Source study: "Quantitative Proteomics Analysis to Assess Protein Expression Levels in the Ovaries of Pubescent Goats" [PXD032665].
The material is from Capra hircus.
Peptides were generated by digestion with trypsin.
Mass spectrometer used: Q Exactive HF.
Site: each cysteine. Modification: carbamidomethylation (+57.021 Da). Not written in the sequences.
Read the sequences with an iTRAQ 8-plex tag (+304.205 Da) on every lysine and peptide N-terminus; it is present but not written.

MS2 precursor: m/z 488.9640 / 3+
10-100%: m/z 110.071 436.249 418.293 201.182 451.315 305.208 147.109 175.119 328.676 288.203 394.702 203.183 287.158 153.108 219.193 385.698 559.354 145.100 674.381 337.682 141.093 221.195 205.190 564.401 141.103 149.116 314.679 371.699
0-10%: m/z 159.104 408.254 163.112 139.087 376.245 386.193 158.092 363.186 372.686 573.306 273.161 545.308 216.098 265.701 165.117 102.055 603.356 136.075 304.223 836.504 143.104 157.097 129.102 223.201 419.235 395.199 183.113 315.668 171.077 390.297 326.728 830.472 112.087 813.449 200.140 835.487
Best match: MHTNLLK (0.95)
Theoretical neutral mass: 1463.8744 Da; Precursor mass error: -2.9 ppm; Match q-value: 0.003; Source protein: Carboxypeptidase B2 (CPB2, A0A8C2Y3C6); Position in protein: 264-270; Organism: Capra hircus; Measured neutral mass: 1463.870 Da
Assigned peaks:
| m/z | ion |
|---|---|
| 451.315 | y1 |
| 564.401 | y2 |
| 436.249 | b1 |
| 573.306 | b2 |
| 287.158 | b2(2+) |
| 337.682 | b3(2+) |
| 394.702 | b4(2+) |
| 328.676 | b3-H2O(2+) |
| 385.698 | b4-H2O(2+) |
| 386.193 | b4-NH3(2+) |
| 408.254 | a1 |
| 545.308 | a2 |
| 110.071 | imm H |
| 305.208 | intact tag |